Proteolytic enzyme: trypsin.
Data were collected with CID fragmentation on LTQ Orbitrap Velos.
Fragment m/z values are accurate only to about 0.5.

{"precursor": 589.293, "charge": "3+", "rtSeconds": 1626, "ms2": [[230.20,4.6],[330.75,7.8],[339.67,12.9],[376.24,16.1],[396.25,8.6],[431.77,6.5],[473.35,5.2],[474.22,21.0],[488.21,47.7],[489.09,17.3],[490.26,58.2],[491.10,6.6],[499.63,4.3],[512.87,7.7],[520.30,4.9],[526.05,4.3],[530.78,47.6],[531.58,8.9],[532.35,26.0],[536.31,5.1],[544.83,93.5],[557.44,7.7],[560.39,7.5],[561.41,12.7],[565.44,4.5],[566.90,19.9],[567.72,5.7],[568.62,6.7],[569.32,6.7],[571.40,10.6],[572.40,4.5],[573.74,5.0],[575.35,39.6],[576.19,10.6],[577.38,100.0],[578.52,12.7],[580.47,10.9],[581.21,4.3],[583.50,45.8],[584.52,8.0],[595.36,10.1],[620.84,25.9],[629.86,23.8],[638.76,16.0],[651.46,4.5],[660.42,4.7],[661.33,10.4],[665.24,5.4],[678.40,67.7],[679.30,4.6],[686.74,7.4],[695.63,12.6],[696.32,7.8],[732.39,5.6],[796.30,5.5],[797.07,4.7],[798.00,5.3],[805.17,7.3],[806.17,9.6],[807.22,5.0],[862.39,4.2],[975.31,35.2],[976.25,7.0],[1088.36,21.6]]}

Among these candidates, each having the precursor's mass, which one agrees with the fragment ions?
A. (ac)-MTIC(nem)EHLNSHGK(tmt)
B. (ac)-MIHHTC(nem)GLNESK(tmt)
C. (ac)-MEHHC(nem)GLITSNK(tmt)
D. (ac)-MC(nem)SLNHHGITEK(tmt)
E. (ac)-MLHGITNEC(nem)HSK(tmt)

It's C: (ac)-MEHHC(nem)GLITSNK(tmt). For the b and y ions, the match counts are 4 for A, 6 for B, 18 for C, 6 for D and 5 for E.

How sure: confident, 99%
Ions assigned:
m/z 339.67: y4^2
m/z 376.24: y1
m/z 396.25: y5^2
m/z 431.77: b6^2
m/z 488.21: b7^2
m/z 490.26: y2
m/z 491.10: y2 M+1
m/z 544.83: b8^2
m/z 577.38: y3
m/z 578.52: y3 M+1
m/z 583.50: precursor-18^3
m/z 595.36: b9^2 or y8^2
m/z 629.86: b10-18^2
m/z 638.76: b10^2
m/z 660.42: y4-18
m/z 661.33: y4-17
m/z 678.40: y4
m/z 679.30: y4 M+1
m/z 695.63: b11^2
m/z 732.39: y10^2
m/z 805.17: b5
m/z 862.39: b6
m/z 975.31: b7
m/z 976.25: b7 M+1
m/z 1088.36: b8